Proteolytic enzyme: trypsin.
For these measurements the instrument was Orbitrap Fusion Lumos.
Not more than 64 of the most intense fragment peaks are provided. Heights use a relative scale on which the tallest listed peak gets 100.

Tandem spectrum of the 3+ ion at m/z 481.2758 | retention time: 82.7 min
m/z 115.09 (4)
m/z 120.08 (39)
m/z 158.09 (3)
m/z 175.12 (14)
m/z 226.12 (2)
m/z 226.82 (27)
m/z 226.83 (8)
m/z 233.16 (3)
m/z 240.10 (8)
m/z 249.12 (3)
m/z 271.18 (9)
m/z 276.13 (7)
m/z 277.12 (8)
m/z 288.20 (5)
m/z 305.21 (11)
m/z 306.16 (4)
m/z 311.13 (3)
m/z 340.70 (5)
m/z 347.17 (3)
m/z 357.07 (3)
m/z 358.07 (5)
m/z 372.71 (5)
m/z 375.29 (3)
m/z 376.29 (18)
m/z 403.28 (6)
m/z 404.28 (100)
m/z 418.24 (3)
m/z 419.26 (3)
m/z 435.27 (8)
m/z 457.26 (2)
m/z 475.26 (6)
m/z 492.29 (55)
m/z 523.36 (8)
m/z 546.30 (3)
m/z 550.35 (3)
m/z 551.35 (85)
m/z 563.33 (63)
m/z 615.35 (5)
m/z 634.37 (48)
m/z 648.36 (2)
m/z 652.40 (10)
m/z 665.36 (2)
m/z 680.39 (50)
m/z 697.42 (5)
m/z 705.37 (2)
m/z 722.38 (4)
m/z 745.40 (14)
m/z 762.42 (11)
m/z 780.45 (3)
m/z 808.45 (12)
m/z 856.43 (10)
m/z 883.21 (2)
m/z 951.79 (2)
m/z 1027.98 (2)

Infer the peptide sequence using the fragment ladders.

The precursor's neutral mass is 1440.806 Da, given m/z 481.2758 and charge 3+.

Reading the y ions from the C-terminus, with water plus a proton (19.018) as the start:
y1 175.12: +156.10 = R
y2 288.20: +113.08 = L/I
y3 435.27: +147.07 = F
y4 492.29: +57.02 = G
y5 563.33: +71.04 = A
y6 634.37: +71.04 = A
y7 762.42: +128.05 = Q
Mass difference, last y ion to MH+: 679.39 = a gap (residues unknown)

For the b series, read from the N-terminus and start from a proton (1.007):
b1 404.28: +403.27 = V with the terminal +304.21
b2 551.35: +147.07 = F
b3 680.39: +129.04 = E
b4 808.45: +128.06 = Q

Peptide: [TMTpro]-VFEQAAGFLR | calculated mass: 1440.805 Da. The masses do not tell L from I, so that choice is not read from the ladders.

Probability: 0.99
Assignments: 175.12: y1; 288.20: y2; 435.27: y3; 492.29: y4; 563.33: y5; 634.37: y6; 762.42: y7; 404.28: b1; 551.35: b2; 680.39: b3; 808.45: b4; 158.09: y1-NH3; 271.18: y2-NH3; 418.24: y3-NH3; 546.30: y5-NH3; 745.40: y7-NH3; 376.29: a1; 523.36: a2; 652.40: a3; 780.45: a4; 249.12: int FE-CO; 276.13: int AGF; 277.12: int FE; 347.17: int AAGF; 120.08: imm(F); 305.21: cleaved tag